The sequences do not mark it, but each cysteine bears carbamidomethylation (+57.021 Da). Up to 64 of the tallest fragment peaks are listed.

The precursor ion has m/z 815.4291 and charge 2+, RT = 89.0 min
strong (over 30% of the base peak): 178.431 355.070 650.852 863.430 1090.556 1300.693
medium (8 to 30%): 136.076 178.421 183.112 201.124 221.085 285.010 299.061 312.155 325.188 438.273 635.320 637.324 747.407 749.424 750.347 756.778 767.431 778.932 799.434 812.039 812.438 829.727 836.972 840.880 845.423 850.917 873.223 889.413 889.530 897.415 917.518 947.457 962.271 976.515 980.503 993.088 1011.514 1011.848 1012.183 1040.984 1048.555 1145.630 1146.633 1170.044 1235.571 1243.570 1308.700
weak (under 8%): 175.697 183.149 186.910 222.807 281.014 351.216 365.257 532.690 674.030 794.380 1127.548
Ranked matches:
- LSEPINIIDALEM[+15.9949]R (99%)
Molecular formula: C70H120N18O24S | Precursor mass error: -0.4 ppm | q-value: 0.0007 | Protein match: Apolipoprotein B-100 (APOB, P04114) | Precursor neutral mass: 1628.844 Da | Specificity: one end was not made by the enzyme | Order taken from the database: L1-S2, P4-I5, A10-E12, M13-R14
Interpreted peaks: 183.112 -> b2-H2O, 201.124 -> b2, 312.155 -> b3-H2O, 325.188 -> int(PIN), 438.273 -> int(PINI), 635.320 -> y5, 637.324 -> b6-NH3, 650.852 -> y11^2, 749.424 -> b7-H2O, 750.347 -> y6, 767.431 -> b7, 799.434 -> y7-CH4SO, 845.423 -> y7-H2O, 863.430 -> y7, 976.515 -> y8, 1090.556 -> y9, 1300.693 -> y11, 1308.700 -> b12

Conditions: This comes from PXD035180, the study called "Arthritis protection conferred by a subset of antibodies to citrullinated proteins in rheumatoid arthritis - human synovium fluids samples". The sample is from Homo sapiens. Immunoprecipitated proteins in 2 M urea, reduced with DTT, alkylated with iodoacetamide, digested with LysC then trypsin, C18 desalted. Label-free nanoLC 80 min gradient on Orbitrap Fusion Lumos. The proteins were cleaved with trypsin. The measurements used Orbitrap Fusion Lumos as the mass spectrometer and HCD for fragmentation.